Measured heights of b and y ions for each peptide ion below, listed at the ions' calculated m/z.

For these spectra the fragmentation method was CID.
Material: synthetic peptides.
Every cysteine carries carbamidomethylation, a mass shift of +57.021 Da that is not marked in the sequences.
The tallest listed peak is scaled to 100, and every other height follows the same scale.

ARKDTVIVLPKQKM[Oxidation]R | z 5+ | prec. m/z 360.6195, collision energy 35
157.761; 1 [b4(3+)]
175.119; 6 [y1]
178.624; 1 [b3(2+)]
191.443; 1 [b5(3+)]
193.441; 1 [y4(3+)]
224.466; 1 [b6(3+)]
225.628; 1 [y3(2+)]
228.146; 9 [b2]
236.137; 7 [b4(2+)]
236.139; 7 [y5(3+)]
262.161; 1 [b7(3+)]
268.490; 11 [y6(3+)]
286.661; 3 [b5(2+)]
289.658; 3 [y4(2+)]
295.184; 1 [b8(3+)]
306.185; 3 [y7(3+)]
322.154; 7 [y2]
332.878; 3 [b9(3+)]
339.208; 5 [y8(3+)]
356.240; 1 [b3]
376.902; 6 [y9(3+)]
392.737; 18 [b7(2+)]
402.231; 100 [y6(2+)]
407.927; 1 [b11(3+)]
409.925; 4 [y10(3+)]
442.272; 50 [b8(2+)]
450.249; 4 [y3]
458.773; 11 [y7(2+)]
471.267; 2 [b4]
493.312; 7 [b13(3+)]
498.814; 2 [b9(2+)]
508.308; 7 [y8(2+)]
524.648; 1 [y13(3+)]
542.324; 1 [b14(3+)]
547.340; 1 [b10(2+)]
564.850; 6 [y9(2+)]
572.315; 1 [b5]
576.682; 1 [y14(3+)]
578.308; 3 [y4]
611.388; 1 [b11(2+)]
614.384; 1 [y10(2+)]
671.383; 2 [b6]
675.417; 1 [b12(2+)]
706.403; 1 [y5]
722.421; 1 [y12(2+)]
739.464; 1 [b13(2+)]
784.468; 1 [b7]
786.469; 1 [y13(2+)]
803.456; 1 [y6]
883.536; 1 [b8]

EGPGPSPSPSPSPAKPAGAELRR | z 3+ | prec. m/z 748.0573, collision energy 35
222.656; 1 [y3(2+)]
284.124; 1 [b3]
287.177; 1 [y4(2+)]
331.220; 1 [y2]
341.146; 1 [b4]
351.206; 1 [y6(2+)]
435.251; 6 [y8(2+)]
438.198; 1 [b5]
444.304; 1 [y3]
499.299; 1 [y9(2+)]
525.230; 1 [b6]
573.347; 7 [y4]
583.344; 5 [y11(2+)]
622.283; 1 [b7]
626.860; 1 [y12(2+)]
644.384; 1 [y5]
675.386; 8 [y13(2+)]
701.405; 1 [y6]
709.315; 2 [b8]
718.902; 3 [y14(2+)]
767.428; 33 [y15(2+)]
771.383; 1 [b17(2+)]
810.944; 7 [y16(2+)]
835.413; 1 [b19(2+)]
859.471; 100 [y17(2+)]
869.495; 1 [y8]
899.934; 1 [b20(2+)]
902.987; 7 [y18(2+)]
951.513; 22 [y19(2+)]
956.476; 1 [b21(2+)]
980.024; 7 [y20(2+)]
990.453; 1 [b11]
997.590; 1 [y9]
1028.550; 1 [y21(2+)]
1057.061; 1 [y22(2+)]
1068.627; 1 [y10]
1077.485; 1 [b12]
1174.537; 1 [b13]
1245.575; 1 [b14]
1252.712; 1 [y12]
1349.765; 1 [y13]
1373.670; 1 [b15]
1598.781; 1 [b18]

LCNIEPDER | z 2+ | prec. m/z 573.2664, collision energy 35
175.119; 2 [y1]
274.122; 36 [b2]
304.162; 26 [y2]
323.146; 1 [y5(2+)]
379.688; 1 [y6(2+)]
388.165; 21 [b3]
419.188; 2 [y3]
436.709; 1 [y7(2+)]
501.249; 41 [b4]
516.241; 100 [y4]
516.724; 100 [y8(2+)]
630.292; 41 [b5]
645.284; 87 [y5]
727.344; 1 [b6]
758.368; 26 [y6]
842.371; 16 [b7]
872.411; 96 [y7]
971.414; 2 [b8]
1032.442; 1 [y8]